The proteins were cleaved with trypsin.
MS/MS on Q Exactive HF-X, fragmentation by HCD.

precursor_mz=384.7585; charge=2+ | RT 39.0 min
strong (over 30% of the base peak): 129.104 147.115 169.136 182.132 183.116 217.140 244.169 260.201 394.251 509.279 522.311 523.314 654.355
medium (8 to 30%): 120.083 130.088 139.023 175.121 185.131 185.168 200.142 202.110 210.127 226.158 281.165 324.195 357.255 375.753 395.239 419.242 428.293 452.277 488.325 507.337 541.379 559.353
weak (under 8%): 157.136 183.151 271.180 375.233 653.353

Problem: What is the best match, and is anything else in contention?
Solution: QVIAIPK
Match confidence: 99%

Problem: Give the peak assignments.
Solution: y1-H2O at 129.104 | y1-NH3 at 130.088 | y1 at 147.115 | a2 at 200.142 | b2-H2O at 210.127 | y2-H2O at 226.158 | y2 at 244.169 | b3-NH3 at 324.195 | y3 at 357.255 | p-H2O++ at 375.753 | b4-H2O at 394.251 | b4-NH3 at 395.239 | y4 at 428.293 | b5-H2O at 507.337 | y5 at 541.379

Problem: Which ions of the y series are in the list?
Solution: y1, y2, y3, y4 and y5.

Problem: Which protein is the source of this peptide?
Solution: Aldo/keto reductase (MX635_10690, A0AAW8RD79, Carnobacterium divergens), residues 226 to 232 (shared; other genes: 1).

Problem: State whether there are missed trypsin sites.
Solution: Missed sites: 0.